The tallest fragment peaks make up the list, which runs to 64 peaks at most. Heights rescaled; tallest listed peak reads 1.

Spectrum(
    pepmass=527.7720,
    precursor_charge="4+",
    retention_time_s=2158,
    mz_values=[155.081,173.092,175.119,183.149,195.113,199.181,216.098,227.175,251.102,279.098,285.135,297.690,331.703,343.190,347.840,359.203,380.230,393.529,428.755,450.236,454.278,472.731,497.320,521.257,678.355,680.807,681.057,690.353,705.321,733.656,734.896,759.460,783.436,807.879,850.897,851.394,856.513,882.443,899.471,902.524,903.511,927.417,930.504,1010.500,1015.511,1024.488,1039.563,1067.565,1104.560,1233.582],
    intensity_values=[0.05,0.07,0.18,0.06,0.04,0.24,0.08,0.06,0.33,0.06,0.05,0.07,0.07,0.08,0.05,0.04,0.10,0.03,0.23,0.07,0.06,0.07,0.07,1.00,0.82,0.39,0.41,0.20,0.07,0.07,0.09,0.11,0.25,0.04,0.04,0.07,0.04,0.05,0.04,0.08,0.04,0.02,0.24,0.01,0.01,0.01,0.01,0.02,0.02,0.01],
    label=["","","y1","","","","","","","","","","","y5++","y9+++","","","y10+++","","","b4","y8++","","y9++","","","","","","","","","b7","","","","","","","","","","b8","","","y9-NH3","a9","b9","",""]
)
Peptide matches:
#1 RPSLLSEFHPGSDRPQER: 0.90
Calculated mass: 2107.0559 Da; Share of listed intensity explained: 32%; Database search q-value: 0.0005; Observed mass: 2107.059 Da

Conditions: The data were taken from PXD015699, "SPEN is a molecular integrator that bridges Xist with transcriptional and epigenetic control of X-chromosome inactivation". In terms of species, the sample is from Mus musculus. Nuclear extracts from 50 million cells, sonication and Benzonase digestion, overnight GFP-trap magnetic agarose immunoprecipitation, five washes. Experimental condition: material: nuclear extract; extract: GFP-trap immunoprecipitate. Protease used: trypsin. MS2 spectra: HCD, acquired on Q Exactive HF-X.